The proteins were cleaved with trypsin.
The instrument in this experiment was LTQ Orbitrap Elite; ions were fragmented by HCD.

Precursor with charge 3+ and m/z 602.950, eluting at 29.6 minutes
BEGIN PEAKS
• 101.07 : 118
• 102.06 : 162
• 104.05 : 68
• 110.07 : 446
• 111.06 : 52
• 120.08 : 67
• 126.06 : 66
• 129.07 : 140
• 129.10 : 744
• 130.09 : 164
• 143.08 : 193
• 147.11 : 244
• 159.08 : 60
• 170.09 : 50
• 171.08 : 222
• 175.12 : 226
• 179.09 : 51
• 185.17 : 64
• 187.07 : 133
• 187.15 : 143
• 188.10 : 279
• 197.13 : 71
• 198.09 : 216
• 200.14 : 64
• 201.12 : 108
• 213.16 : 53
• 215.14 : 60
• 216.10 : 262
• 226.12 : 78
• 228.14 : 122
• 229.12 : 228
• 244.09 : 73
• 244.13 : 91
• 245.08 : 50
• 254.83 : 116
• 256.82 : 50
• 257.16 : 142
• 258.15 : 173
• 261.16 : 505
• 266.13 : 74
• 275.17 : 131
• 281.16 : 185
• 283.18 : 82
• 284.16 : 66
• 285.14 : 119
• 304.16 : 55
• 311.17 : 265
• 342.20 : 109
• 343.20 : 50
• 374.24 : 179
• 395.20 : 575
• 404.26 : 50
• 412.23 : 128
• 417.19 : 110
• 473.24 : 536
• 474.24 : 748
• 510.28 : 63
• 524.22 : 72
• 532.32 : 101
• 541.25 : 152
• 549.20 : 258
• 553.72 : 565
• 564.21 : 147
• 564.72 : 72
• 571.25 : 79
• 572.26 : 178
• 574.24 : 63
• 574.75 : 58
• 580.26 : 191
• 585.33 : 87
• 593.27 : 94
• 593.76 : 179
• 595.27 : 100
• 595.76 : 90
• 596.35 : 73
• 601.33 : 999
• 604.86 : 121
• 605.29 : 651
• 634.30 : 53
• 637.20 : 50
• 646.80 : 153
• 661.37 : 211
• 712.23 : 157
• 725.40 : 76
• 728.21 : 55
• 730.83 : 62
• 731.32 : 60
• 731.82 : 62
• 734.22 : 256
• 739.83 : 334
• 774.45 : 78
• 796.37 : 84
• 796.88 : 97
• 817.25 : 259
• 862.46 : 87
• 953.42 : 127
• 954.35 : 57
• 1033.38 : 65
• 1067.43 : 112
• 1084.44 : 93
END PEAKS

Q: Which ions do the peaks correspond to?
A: imm. Q (101.07), imm. E (102.06), imm. H (110.07), y1-H2O (129.10), y1-NH3 (130.09), y1 (147.11), a2 (188.10), b2-H2O (198.09), b2 (216.10), GEG internal (244.09), y2-H2O (257.16), y2-NH3 (258.15), y2 (275.17), b3-H2O (311.17), y3-NH3 (395.20), y3 (412.23), y5 (596.35), y11²⁺ (646.80), y6 (725.40), y13-H2O²⁺ (730.83), y13-NH3²⁺ (731.32), y13-NH3²⁺ 13C (731.82), y13²⁺ (739.83), y14²⁺ (796.37), y14²⁺ 13C (796.88), y7 (862.46)

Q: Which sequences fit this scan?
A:
- NTIGEGEEDHEALHQK (very high, 99%)

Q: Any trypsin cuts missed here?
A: Missed cleavages: none.